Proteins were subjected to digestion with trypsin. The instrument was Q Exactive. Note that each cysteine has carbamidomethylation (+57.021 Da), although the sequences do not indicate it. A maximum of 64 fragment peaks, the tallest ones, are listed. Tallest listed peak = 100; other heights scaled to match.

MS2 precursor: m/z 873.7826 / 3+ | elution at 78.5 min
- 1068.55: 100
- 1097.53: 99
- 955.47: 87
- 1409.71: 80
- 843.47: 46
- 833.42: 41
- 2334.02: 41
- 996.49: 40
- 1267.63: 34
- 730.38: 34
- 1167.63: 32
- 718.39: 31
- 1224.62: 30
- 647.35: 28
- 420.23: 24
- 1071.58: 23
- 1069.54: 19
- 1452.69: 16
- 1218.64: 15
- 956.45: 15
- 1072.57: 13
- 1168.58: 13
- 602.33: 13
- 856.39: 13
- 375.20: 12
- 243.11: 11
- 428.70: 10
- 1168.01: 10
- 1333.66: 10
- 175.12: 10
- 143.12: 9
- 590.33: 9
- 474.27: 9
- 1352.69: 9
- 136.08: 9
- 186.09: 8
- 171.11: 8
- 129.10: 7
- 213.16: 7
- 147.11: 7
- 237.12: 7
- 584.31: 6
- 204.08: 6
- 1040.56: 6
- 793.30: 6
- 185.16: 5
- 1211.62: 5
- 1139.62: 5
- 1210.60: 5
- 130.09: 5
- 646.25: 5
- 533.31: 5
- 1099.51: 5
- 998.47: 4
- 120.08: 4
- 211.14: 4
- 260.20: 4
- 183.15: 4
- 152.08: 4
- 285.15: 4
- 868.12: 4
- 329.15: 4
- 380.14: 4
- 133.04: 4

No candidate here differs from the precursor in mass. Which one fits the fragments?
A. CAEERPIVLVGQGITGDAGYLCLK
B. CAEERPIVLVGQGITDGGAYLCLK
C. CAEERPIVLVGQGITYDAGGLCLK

The answer is CAEERPIVLVGQGITYDAGGLCLK, option C. b and y ions matched in the spectrum: 19 for A, 19 for B and 23 for C.

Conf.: 0.99
Peak assignments:
- y1-18, 129.10
- y1-17, 130.09
- a1, 133.04
- imm Y, 136.08
- GI-28 internal, 143.12
- y1, 147.11
- GI internal, 171.11
- PI-28 internal, 183.15
- IV-28 internal, 185.16
- GQ internal, 186.09
- a2, 204.08
- PI internal, 211.14
- IV internal, 213.16
- GQG internal, 243.11
- y2, 260.20
- VGQ internal, 285.15
- TYD internal, 380.14
- y3, 420.23
- b7^2, 428.70
- y4, 533.31
- b10^2, 584.31
- y5, 590.33
- b5, 646.25
- y6, 647.35
- y7, 718.39
- y8, 833.42
- b7, 856.39
- precursor-17^3, 868.12
- b8, 955.47
- y9, 996.49
- a9, 1040.56
- b9, 1068.55
- y10, 1097.53
- a10, 1139.62
- b10, 1167.63
- y11, 1210.60
- b11, 1224.62
- y12, 1267.63
- b12, 1352.69
- b13, 1409.71
- y14, 1452.69